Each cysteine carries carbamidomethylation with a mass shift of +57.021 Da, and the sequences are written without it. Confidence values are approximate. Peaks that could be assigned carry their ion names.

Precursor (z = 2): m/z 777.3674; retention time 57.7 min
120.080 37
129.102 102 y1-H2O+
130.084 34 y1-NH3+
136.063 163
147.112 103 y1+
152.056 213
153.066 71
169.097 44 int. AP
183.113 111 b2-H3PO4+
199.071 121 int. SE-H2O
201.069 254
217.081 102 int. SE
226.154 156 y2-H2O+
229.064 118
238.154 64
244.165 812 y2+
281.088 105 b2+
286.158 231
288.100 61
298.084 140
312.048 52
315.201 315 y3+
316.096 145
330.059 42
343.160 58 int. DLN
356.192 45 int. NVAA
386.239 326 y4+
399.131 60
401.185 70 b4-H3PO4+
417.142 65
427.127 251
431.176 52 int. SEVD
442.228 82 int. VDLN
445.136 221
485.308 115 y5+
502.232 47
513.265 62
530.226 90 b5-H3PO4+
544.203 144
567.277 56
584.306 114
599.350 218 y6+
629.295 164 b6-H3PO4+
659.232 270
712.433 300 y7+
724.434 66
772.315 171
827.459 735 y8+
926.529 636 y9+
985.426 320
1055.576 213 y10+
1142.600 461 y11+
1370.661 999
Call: IS[Phospho]MSEVDLNVAAPK
Certainty: high
Alternatives: none in contention
Formula: C63H109N16O25PS
Calculated monoisotopic mass: 1552.7208 Da
Error: -0.4 ppm
Bond coverage: 12 of 13
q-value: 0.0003
Source protein: Neuroblast differentiation-associated protein AHNAK (AHNAK, Q09666)

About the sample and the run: Organism(s): Homo sapiens. Experimental condition: material: cancer cell line. enzyme=trypsin. Measurements were performed with Q Exactive Plus as the instrument.